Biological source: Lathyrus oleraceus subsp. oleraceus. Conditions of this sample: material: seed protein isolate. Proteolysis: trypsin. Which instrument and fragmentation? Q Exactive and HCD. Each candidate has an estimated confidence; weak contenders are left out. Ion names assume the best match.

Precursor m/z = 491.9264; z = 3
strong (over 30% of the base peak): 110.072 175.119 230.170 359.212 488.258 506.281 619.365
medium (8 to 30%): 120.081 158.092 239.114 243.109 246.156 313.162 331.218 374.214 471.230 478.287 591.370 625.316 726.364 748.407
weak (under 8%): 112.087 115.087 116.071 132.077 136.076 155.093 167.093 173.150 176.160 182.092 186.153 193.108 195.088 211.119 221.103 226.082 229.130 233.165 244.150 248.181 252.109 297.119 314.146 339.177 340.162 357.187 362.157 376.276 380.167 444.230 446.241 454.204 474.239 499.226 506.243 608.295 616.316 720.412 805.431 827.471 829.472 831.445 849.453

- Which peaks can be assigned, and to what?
  110.072 -> Imm-H, 112.087 -> Imm-R-NH3, 120.081 -> Imm-F, 158.092 -> y1-NH3, 175.119 -> y1, 211.119 -> TH-CO internal, 221.103 -> TH-H2O internal, 229.130 -> y2-NH3, 230.170 -> tag ion, 239.114 -> TH internal, 243.109 -> NQ internal, 246.156 -> y2, 252.109 -> HN internal, 313.162 -> y5++, 314.146 -> NQA internal, 331.218 -> a1, 357.187 -> y3-NH3, 359.212 -> b1, 374.214 -> y3, 380.167 -> HNQ internal, 471.230 -> y4-NH3, 478.287 -> a2, 488.258 -> y4, 506.281 -> b2, 591.370 -> a3, 608.295 -> y5-NH3, 619.365 -> b3, 625.316 -> y5, 720.412 -> a4, 726.364 -> y6, 748.407 -> b4, 831.445 -> b5-H2O, 849.453 -> b5

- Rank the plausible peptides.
  * (tmt)-EFLETHNQAR (0.99)

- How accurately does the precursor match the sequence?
  The mass error is -0.1 ppm, as the calculated m/z is 491.9264.

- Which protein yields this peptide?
  Sts14 protein (KIW84_042744, A0A9D4XGC1, Pisum sativum), residues 36 to 45.

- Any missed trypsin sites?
  None were missed.